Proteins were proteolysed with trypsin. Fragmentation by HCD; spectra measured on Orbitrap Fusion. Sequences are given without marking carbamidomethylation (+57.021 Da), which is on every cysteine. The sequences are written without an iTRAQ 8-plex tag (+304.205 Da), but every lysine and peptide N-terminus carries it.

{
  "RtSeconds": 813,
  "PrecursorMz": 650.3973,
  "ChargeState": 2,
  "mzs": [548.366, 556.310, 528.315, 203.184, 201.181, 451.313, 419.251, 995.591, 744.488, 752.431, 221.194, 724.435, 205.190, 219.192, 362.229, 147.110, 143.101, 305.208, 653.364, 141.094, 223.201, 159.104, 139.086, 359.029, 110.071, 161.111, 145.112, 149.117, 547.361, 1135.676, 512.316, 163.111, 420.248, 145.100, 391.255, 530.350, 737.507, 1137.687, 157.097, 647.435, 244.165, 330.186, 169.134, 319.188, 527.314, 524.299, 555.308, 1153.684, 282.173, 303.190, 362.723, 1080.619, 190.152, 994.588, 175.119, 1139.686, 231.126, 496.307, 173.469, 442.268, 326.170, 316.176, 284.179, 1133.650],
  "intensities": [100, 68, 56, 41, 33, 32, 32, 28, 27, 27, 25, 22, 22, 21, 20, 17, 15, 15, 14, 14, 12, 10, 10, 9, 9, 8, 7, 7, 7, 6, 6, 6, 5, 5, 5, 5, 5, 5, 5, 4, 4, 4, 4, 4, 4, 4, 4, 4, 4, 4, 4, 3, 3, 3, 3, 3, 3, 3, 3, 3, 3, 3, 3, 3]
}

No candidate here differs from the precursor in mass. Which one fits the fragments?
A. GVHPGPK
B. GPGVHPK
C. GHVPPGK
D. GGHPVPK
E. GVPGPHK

D, which is GGHPVPK.

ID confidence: 99%
Assignments:
- 110.071: Imm-H
- 305.208: cleaved tag
- 362.229: b1
- 391.255: a2
- 419.251: b2
- 451.313: y1
- 528.315: a3
- 548.366: y2
- 556.310: b3
- 647.435: y3
- 653.364: b4
- 724.435: a5
- 744.488: y4
- 752.431: b5